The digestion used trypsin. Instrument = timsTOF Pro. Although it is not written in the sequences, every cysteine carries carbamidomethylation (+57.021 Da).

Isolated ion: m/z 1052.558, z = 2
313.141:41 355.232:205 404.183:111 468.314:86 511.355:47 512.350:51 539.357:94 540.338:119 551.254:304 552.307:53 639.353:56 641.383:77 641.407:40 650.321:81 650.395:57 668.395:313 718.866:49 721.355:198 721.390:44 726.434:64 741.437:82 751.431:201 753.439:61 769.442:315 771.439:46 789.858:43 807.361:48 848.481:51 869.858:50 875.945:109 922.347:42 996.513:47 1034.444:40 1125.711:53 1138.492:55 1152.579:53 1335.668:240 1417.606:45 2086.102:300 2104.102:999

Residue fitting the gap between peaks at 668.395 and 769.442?
Gap of 101.047 observed, consistent with residue mass 101.048 for threonine (T).

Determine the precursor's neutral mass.
First m/z − 1.00728, then × 2: 2103.101 Da.

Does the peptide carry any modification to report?
No, none.

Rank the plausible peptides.
1. ILQLAETPSPFSVAVFNDR - 99%

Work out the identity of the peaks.
2104.102 → prec
769.442 → b7
668.395 → b6
551.254 → y4
1335.668 → y12
355.232 → b3
751.431 → b7-H2O
721.355 → y6
404.183 → y3
539.357 → b5
468.314 → b4
650.321 → y5
650.395 → b6-H2O
848.481 → b8-H2O
718.866 → y13++
511.355 → a5